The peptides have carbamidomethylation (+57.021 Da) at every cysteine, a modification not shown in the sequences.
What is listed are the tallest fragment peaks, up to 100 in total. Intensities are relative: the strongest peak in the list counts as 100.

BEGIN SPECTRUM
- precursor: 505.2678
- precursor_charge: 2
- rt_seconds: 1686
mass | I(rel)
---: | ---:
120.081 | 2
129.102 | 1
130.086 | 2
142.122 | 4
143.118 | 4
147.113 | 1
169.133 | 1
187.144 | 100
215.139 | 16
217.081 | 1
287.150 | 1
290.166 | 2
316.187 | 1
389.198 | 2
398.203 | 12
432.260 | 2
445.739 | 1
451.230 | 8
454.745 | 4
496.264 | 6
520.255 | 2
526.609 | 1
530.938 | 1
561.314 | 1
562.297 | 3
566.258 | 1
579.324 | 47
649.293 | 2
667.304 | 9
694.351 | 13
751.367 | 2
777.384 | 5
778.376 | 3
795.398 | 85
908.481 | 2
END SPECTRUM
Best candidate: TITDFREK, 99%
Matched intensity: 90%
From protein: Proton-activated chloride channel (PACC1, Q9H813)
Precursor neutral mass: 1008.521 Da
Fragment assignments:
y1: 147.113
y3: 432.260
y4: 579.324
y4^2+: 290.166
y5: 694.351
y6: 795.398
y6^2+: 398.203
y7: 908.481
y7^2+: 454.745
b2: 215.139
b3: 316.187
y1-H2O: 129.102
y1-NH3: 130.086
y4-H2O: 561.314
y4-NH3: 562.297
y6-H2O: 777.384
y6-NH3: 778.376
y6-H2O^2+: 389.198
y7-H2O^2+: 445.739
a2: 187.144
parent-H2O^2+: 496.264
int. TD: 217.081
int. TDFR: 520.255
imm. F: 120.081

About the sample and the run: The analysed material came from Homo sapiens. Digestion: trypsin. Ions fragmented via HCD.